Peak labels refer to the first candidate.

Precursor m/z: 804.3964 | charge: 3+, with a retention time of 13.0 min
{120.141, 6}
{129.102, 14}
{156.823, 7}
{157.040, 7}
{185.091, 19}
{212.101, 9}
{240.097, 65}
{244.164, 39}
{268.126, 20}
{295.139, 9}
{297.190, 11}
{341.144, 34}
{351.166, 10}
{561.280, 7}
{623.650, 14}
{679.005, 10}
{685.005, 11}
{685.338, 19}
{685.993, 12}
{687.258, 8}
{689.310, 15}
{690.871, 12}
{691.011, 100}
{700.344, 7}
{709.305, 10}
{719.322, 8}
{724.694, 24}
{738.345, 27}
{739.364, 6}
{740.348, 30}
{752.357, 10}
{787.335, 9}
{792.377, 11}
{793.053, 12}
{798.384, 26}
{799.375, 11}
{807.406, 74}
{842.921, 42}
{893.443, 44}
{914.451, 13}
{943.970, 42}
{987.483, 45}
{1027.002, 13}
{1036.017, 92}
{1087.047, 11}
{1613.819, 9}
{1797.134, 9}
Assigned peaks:
y2 +PK: 244.164
y5 +SET: 561.280
y14: 1613.819
y14++: 807.406
y15++ +A: 842.921
y16++ +T: 893.443
y17++ +T: 943.970
y18++ +S: 987.483
y19++ +P: 1036.017
y19+++: 691.011
y20+++ +T: 724.694
b2 +(-17.03)-QQ: 240.097
b3 +T: 341.144
y1-H2O: 129.102
y8-NH3: 914.451
y19-H2O++: 1027.002
b7-H2O: 709.305
a2: 212.101
parent-H2O+++: 798.384
int(PS): 185.091
int(PAK): 297.190
Proposed sequence: (-17.03)-QQTPSTTAPAKQEENKQSETPK
Estimated probability: 0.90
Formula: C100H163N29O40
Calculated mass: 2410.1612 Da
Mass error: +2.6 ppm
Order not shown by the fragments: Q1-Q2, P9-Q17, S18-T20, P21-K22

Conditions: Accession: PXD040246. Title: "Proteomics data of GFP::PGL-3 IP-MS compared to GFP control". In terms of species, the sample is from Caenorhabditis elegans. Sample details: material: embryos; treatment: heat stress (26 °C); extract: GFP-Trap immunoprecipitation. Proteolysis was carried out with trypsin. Instrument: Orbitrap Exploris 480, HCD.